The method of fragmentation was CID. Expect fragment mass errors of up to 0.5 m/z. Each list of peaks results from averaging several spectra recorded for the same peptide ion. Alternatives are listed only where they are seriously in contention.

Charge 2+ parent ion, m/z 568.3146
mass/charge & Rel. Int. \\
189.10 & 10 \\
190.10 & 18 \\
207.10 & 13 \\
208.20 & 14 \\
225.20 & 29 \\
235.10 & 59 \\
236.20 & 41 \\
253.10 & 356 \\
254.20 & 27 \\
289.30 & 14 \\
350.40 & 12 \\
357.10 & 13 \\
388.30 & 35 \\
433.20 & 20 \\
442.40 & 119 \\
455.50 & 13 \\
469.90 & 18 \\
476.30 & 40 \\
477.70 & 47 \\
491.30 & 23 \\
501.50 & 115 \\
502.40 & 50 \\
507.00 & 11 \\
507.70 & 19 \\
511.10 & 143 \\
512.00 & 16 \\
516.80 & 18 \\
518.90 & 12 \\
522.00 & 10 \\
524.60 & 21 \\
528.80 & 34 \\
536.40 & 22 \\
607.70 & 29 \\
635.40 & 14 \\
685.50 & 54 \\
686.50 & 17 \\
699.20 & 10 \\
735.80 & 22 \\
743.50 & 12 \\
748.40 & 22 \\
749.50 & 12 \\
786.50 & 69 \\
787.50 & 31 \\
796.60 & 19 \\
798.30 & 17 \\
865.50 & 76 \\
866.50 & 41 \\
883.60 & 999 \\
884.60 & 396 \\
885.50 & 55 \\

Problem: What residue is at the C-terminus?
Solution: Arginine, written R.

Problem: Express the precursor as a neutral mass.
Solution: 1134.615 Da. Working: subtract the proton mass 1.00728 from the m/z, then multiply by 2.

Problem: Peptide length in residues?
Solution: It contains 10 residues.

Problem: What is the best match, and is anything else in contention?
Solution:
1) DHPTIALVNR (0.99)

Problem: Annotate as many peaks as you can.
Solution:
- a2, 225.20
- b2-H2O, 235.10
- b2, 253.10
- y3, 388.30
- b4-H2O, 433.20
- y8^2, 442.40
- y4, 501.50
- y4 13C, 502.40
- y9^2, 511.10
- a5, 536.40
- b6, 635.40
- y6, 685.50
- y6 13C, 686.50
- b7, 748.40
- b7 13C, 749.50
- y7, 786.50
- y7 13C, 787.50
- y8-H2O, 865.50
- y8, 883.60
- y8 13C, 884.60

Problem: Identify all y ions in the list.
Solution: y3, y4, y6, y7, y8 and y9.

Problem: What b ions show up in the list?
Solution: b2, b6 and b7.

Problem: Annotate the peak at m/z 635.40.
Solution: Peak m/z 635.40 -> b6: the first 6 residues (DHPTIA), charge 1+.

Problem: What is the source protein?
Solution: Molybdenum cofactor guanylyltransferase (mobA, P32173), residues 131 to 140.